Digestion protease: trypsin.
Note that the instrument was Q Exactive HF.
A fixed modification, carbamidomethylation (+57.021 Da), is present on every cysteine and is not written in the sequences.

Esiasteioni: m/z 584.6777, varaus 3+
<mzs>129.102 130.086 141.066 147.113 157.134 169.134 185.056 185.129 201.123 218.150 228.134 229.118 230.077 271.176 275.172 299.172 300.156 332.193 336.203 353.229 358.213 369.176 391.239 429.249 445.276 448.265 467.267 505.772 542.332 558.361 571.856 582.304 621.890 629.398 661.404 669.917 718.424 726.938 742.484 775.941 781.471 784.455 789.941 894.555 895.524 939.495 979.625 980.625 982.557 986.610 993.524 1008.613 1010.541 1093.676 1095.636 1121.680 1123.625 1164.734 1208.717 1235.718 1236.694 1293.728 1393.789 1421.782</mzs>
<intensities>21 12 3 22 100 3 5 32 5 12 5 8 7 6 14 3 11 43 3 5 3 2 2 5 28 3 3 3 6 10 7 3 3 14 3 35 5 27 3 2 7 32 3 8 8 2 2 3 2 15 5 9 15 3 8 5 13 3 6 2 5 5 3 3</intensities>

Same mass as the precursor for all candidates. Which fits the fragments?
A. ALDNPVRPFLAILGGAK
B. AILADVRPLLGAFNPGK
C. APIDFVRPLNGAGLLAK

Result: A, ALDNPVRPFLAILGGAK. b and y ions matched: 18 for A, 3 for B and 5 for C.

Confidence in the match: 99%
Annotated peaks: 147.113 = y1+, 218.150 = y2+, 275.172 = y3+, 332.193 = y4+, 445.276 = y5+, 558.361 = y6+, 629.398 = y7+, 742.484 = y8+, 986.610 = y10+, 571.856 = y11++, 669.917 = y13++, 726.938 = y14++, 784.455 = y15++, 185.129 = b2+, 300.156 = b3+, 1010.541 = b9+, 505.772 = b9++, 1123.625 = b10+, 129.102 = y1-H2O+, 130.086 = y1-NH3+, 201.123 = y2-NH3+, 661.404 = y13-NH3++, 718.424 = y14-NH3++, 775.941 = y15-NH3++, 993.524 = b9-NH3+, 157.134 = a2+, 1095.636 = a10+, 228.134 = LGG internal, 229.118 = LD internal, 230.077 = DN internal, 299.172 = LGGA internal, 353.229 = PVR internal, 358.213 = PFL internal, 429.249 = PFLA internal, 542.332 = PFLAI internal